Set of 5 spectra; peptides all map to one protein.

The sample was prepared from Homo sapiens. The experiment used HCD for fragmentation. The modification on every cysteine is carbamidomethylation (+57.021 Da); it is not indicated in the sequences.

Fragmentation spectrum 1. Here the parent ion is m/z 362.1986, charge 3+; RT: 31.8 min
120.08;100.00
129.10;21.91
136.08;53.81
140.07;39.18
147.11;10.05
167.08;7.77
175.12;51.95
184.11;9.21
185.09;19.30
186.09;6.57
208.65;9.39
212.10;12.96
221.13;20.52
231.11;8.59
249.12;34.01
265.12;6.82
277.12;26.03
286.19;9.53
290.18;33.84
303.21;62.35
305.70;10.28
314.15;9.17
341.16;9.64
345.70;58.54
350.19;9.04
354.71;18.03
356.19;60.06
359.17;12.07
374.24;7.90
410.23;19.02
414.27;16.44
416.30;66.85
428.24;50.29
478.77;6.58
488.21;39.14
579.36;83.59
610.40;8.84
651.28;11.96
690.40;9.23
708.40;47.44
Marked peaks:
175.12  y1
303.21  y2
416.30  y3
208.65  y3^2
579.36  y4
290.18  y4^2
708.40  y5
354.71  y5^2
428.24  y6^2
478.77  y7^2
286.19  y2-NH3
690.40  y5-H2O
345.70  y5-H2O^2
212.10  b2-H2O
359.17  b3-H2O
488.21  b4-H2O
651.28  b5-H2O
356.19  precursor-H2O^3
221.13  TF-CO internal
231.11  TF-H2O internal
249.12  TF internal
277.12  FE internal
120.08  imm F
136.08  imm Y
Rank 1: QTFEYLKR
Estimated confidence: 99%
Also possible: none found

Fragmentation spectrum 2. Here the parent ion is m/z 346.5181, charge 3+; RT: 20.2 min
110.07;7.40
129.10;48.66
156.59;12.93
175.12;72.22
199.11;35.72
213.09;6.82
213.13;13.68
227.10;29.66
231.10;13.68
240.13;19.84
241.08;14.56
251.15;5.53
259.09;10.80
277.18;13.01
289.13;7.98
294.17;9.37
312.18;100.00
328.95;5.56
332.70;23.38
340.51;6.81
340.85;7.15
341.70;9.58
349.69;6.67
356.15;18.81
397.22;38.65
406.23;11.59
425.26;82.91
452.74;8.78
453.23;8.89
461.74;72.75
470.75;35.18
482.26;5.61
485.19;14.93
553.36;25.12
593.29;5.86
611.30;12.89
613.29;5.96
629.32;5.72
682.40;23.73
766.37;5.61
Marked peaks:
175.12  y1
312.18  y2
156.59  y2^2
425.26  y3
213.13  y3^2
553.36  y4
277.18  y4^2
682.40  y5
341.70  y5^2
406.23  y6^2
470.75  y7^2
227.10  b2
356.15  b3
485.19  b4
613.29  b5
294.17  y2-H2O
332.70  y5-H2O^2
397.22  y6-H2O^2
461.74  y7-H2O^2
199.11  a2
340.51  precursor-H2O^3
340.85  precursor-NH3^3
231.10  EE-CO internal
241.08  EE-H2O internal
251.15  LH internal
259.09  EE internal
110.07  imm H
Rank 1: PEEEKLHR
Estimated confidence: 99%
Also possible: none found

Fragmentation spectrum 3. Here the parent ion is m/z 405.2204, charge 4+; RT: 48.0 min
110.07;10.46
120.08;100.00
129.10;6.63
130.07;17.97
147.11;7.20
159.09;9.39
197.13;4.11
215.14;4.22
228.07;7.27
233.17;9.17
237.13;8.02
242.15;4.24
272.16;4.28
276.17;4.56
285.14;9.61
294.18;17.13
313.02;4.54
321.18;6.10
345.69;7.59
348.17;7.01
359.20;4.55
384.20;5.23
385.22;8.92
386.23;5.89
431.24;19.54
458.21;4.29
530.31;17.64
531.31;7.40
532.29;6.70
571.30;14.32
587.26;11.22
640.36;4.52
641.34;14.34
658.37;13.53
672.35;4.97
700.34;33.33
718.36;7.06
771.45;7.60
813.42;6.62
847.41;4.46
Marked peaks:
147.11  y1
294.18  y2
431.24  y3
530.31  y4
658.37  y5
771.45  y6
386.23  y6^2
532.29  b4
847.41  b6
129.10  y1-H2O
276.17  y2-H2O
641.34  y5-NH3
321.18  y5-NH3^2
233.17  a2
237.13  VH internal
242.15  LQ internal
285.14  HF internal
384.20  VHF internal
385.22  LRD internal
458.21  RDW internal
571.30  LRDW internal
587.26  RDWE internal
110.07  imm H
120.08  imm F
159.09  imm W
Rank 1: FLRDWELQVHFK
Estimated confidence: 99%
Also possible: none found

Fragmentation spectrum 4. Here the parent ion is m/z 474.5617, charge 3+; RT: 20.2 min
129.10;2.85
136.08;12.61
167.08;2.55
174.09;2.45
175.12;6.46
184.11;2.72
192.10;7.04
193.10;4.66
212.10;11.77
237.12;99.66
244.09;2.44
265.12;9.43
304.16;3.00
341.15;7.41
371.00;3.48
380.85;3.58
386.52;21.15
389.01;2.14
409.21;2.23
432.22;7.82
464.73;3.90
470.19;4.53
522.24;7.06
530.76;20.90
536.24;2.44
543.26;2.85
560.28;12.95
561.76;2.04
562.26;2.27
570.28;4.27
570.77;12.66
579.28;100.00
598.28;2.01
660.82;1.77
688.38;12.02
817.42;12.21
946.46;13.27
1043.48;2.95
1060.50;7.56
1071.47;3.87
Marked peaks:
175.12  y1
304.16  y2
432.22  y3
560.28  y4
688.38  y5
817.42  y6
409.21  y6^2
946.46  y7
1060.50  y8
530.76  y8^2
579.28  y9^2
386.52  y9^3
660.82  y10^2
265.12  b2
543.26  y4-NH3
464.73  y7-H2O^2
1043.48  y8-NH3
522.24  y8-NH3^2
570.28  y9-H2O^2
570.77  y9-NH3^2
237.12  a2
184.11  PN-CO internal
212.10  PN internal
244.09  NE internal
341.15  PNE internal
470.19  PNEE internal
598.28  PNEEK internal
136.08  imm Y
Rank 1: TYPNEEKQQER
Estimated confidence: 99%
Also possible: none found

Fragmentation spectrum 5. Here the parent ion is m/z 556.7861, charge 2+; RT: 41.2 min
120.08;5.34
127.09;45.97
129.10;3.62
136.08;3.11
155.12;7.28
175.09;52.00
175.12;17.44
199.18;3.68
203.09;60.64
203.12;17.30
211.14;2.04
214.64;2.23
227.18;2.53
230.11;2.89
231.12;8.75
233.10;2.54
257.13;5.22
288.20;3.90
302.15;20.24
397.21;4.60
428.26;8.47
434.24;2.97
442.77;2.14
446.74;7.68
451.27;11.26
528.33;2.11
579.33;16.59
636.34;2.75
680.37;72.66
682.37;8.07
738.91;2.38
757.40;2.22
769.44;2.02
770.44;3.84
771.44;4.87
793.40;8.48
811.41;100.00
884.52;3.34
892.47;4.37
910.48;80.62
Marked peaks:
175.12  y1
288.20  y2
451.27  y3
579.33  y4
680.37  y5
811.41  y6
910.48  y7
203.09  b2
302.15  b3
434.24  y3-NH3
793.40  y6-H2O
397.21  y6-H2O^2
892.47  y7-H2O
446.74  y7-H2O^2
175.09  a2
203.12  MV-CO internal
230.11  TQ internal
231.12  MV internal
233.10  MT internal
136.08  imm Y
Rank 1: AMVMTQYIR
Estimated confidence: 99%
Also possible: none found

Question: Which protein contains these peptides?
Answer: VIP36-like protein (LMAN2L, Q9H0V9).

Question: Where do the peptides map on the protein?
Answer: QTFEYLKR (46-53), AMVMTQYIR (78-86), FLRDWELQVHFK (105-116), TYPNEEKQQER (160-170), PEEEKLHR (280-287).

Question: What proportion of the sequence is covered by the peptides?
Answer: Sequence coverage is 14% (48 of 348 residues).